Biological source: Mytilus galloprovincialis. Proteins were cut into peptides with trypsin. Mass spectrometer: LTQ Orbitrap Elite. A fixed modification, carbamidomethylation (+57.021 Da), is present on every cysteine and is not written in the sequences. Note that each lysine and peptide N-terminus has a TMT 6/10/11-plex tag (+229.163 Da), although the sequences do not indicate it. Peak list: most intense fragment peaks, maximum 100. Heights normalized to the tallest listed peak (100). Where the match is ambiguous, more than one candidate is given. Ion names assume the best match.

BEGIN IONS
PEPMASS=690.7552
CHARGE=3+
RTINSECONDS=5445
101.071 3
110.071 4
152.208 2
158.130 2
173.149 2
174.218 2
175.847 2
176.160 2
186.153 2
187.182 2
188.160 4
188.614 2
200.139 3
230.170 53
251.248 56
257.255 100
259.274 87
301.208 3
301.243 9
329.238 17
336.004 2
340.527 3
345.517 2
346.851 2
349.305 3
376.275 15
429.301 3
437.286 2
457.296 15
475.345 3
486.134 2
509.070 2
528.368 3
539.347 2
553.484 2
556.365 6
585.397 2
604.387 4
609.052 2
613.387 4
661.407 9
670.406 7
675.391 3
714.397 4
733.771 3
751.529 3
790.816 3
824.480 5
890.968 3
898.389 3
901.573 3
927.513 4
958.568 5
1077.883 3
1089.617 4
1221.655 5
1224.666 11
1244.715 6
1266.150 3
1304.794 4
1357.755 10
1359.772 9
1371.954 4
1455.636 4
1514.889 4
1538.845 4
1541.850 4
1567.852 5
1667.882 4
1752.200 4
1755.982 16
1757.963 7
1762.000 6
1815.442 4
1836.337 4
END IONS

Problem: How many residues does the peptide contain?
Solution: The peptide is 14 residues long.

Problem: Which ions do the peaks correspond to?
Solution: y1 +K 376.275 | y2 +V 475.345 | y3 +E 604.387 | y4 +G 661.407 | y11 1514.889 | b1 +V 329.238 | b2 +Q 457.296 | b3 +V 556.365 | b4 +G 613.387 | b5 +G 670.406 | b7 +PG 824.480 | a1 301.243 | a2 429.301 | a3 528.368 | immonium Q 101.071 | whole tag 230.170

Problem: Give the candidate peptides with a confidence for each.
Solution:
1. VQVGGPGVEKGEVK (0.99)

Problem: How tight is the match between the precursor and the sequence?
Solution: Compared with the calculated m/z (690.7557), the error amounts to -0.7 ppm.

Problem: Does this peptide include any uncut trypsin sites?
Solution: After K10; 1 in total.